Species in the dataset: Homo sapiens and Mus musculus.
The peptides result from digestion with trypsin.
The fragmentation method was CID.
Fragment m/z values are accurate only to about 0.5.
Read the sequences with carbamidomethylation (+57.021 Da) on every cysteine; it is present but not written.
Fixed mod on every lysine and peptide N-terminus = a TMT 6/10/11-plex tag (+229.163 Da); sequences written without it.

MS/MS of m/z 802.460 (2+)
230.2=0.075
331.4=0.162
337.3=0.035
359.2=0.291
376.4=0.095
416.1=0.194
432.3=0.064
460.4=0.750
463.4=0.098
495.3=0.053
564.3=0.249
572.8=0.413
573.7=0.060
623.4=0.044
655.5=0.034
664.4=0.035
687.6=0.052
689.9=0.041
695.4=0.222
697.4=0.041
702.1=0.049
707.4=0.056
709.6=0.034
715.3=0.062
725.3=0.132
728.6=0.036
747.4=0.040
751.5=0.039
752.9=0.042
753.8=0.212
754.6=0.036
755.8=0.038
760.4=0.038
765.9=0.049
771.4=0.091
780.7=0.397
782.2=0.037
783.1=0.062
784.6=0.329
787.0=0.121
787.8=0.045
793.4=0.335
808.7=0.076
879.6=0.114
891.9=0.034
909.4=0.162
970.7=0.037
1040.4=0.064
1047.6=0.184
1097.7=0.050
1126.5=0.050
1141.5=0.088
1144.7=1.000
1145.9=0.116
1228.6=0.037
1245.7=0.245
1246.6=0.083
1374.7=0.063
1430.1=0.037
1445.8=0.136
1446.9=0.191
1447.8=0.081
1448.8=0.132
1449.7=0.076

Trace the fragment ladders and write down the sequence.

A neutral mass of 1602.905 Da follows from the precursor at m/z 802.460 with charge 2+.

y ladder as read from the C-terminus, with water plus a proton (19.018) as the base:
y1 376.4: +357.4 = K(+229.16)
y2 463.4: +87.0 = S
y3 564.3: +100.9 = T
y4 695.4: +131.1 = M
y5 808.7: +113.3 = L/I
y6 879.6: +70.9 = A
y8 1047.6: +168.0 = a gap consistent with A + P
y9 1144.7: +97.1 = P
y10 1245.7: +101.0 = T
From the last y ion to the whole peptide (MH+): 358.2 = E with the terminal +229.16

b ladder from the N-terminus, baseline proton = 1.007:
b1 359.2: +358.2 = E with the terminal +229.16
b2 460.4: +101.2 = T
b? 725.3: +264.9 = a gap consistent with H + Q
b? 909.4: +184.1 = a gap consistent with A + L/I, or P + S
b? 1141.5: +232.1 = a gap consistent with M + T
What remains between the final b ion and the whole peptide (MH+, less water)? 444.4 = a gap consistent with K(+229.16) + S

The steps fix ETP[168.0]ALMTSK, where a mass stands for residues that they leave open. L = Leu or Ile.

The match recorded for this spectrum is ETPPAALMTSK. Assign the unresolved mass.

168.0 = PA (calculated 168.090)
The whole peptide comes to 1602.906 Da, against 1602.905 measured.

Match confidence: high, 99%
Peak labels:
376.4,y1
463.4,y2
564.3,y3
695.4,y4
808.7,y5
879.6,y6
1047.6,y8
1144.7,y9
572.8,y9^2+
1245.7,y10
623.4,y10^2+
359.2,b1
460.4,b2
725.3,b5
909.4,b7
1141.5,b9
1126.5,y9-H2O
707.4,b5-H2O
331.4,a1
432.3,a2
697.4,a5
793.4,parent-H2O^2+
1145.9,y9 iso1
1246.6,y10 iso1